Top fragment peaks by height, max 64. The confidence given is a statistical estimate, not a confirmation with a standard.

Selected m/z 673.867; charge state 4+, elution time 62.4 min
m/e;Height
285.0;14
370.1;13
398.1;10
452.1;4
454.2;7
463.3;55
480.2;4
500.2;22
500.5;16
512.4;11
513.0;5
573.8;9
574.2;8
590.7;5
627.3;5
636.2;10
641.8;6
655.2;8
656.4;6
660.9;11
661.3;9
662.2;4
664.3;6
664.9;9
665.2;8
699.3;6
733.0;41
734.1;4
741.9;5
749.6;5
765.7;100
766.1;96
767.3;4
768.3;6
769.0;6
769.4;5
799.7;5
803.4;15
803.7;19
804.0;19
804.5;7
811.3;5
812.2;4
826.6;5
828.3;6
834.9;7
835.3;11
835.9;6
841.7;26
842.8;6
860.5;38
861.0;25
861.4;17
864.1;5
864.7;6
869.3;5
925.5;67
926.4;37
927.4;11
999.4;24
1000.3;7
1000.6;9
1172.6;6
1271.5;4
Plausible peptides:
1. IGNIVTNGPYKPVEWVPGSHVTTVK, 0.99
Mods: none | Monoisotopic mass: 2691.4384 Da | Share of listed intensity explained: 48% | Bond coverage: 9 of 24 | Observed mass: 2691.439 Da | Order not fixed by the main ion series: V5-K11, P12-E14, G18-K25
Fragment annotation: 828.3 y8, 925.5 y9, 463.3 y9^2, 768.3 y14^2, 765.7 y21^3, 803.7 y22^3, 841.7 y23^3, 860.5 y24^3, 285.0 b3, 398.1 b4, 741.9 b14^2, 834.9 b15^2, 811.3 y8-17, 370.1 a4, 661.3 y18^3 or y12-18^2, 733.0 y20^3 or b14-18^2, 926.4 y9 isotope

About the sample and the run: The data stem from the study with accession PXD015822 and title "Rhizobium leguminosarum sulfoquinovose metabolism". The sample comes from Rhizobium cf. leguminosarum. Recorded for this sample: material: whole cell lysate; treatment: sulfoquinovose. The protease used was trypsin. The peptide ions were fragmented by CID; the mass spectrometer was LTQ Orbitrap Elite. The fragment scans are low resolution (about ±0.5 m/z).